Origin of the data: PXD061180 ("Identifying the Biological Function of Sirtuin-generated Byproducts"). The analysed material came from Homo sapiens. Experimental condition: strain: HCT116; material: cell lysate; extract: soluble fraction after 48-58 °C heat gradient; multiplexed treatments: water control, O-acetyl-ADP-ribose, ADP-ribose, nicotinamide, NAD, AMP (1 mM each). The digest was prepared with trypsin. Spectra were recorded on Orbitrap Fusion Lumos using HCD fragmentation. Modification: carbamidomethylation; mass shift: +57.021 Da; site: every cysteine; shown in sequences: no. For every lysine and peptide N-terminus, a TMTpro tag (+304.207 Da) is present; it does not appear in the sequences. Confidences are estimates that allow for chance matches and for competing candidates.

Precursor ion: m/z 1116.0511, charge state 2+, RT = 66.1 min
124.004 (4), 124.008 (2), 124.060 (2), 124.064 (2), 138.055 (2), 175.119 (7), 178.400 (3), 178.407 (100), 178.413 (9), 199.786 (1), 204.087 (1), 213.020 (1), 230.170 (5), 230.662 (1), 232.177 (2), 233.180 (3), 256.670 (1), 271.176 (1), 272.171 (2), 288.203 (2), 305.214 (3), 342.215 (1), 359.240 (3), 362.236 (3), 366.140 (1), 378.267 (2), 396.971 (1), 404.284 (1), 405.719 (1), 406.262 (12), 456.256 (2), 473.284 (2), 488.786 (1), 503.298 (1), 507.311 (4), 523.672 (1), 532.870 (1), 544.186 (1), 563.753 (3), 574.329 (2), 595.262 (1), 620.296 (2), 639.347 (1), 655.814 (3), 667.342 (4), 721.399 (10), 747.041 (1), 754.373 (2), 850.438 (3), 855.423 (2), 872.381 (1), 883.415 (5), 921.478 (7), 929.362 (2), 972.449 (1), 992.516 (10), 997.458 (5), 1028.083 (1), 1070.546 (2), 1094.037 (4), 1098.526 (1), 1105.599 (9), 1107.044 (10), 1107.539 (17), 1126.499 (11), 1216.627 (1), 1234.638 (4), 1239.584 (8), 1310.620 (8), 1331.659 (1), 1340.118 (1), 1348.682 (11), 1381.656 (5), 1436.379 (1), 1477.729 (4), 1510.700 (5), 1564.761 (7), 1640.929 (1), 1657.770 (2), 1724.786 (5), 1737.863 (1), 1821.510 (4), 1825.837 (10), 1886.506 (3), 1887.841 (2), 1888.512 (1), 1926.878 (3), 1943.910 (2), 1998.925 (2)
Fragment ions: 175.12 -> y1 +R, 288.20 -> y2 +I, 359.24 -> y3 +A, 473.28 -> y4 +N, 574.33 -> y5 +T, 721.40 -> y6 +F, 850.44 -> y7 +E, 921.48 -> y8 +A, 992.52 -> y9 +A, 1105.60 -> y10 +L, 1234.64 -> y11 +E, 1348.68 -> y12 +N, 1477.73 -> y13 +E, 1564.76 -> y14 +S, 1724.79 -> y15 +C, 1825.84 -> y16 +T, 406.26 -> b1 +T, 507.31 -> b2 +T, 667.34 -> b3 +C, 754.37 -> b4 +S, 883.42 -> b5 +E, 997.46 -> b6 +N, 1126.50 -> b7 +E, 1239.58 -> b8 +L, 1310.62 -> b9 +A, 1381.66 -> b10 +A, 1510.70 -> b11 +E, 1657.77 -> b12 +F, 1943.91 -> b15 +TNA, 271.18 -> y2-NH3, 342.22 -> y3-NH3, 456.26 -> y4-NH3, 1216.63 -> y11-H2O, 1331.66 -> y12-NH3, 1926.88 -> b15-NH3, 378.27 -> a1, 639.35 -> a3, 855.42 -> a5, 1107.04 -> prec-H2O++, 1107.54 -> prec-NH3++, 305.21 -> cleaved tag
ID: TTCSENELAAEFTNAIR, near certain, 99%
Mods: only the fixed ones
Monoisotopic mass: 2230.0861 Da
Backbone bonds with an ion: 16 of 16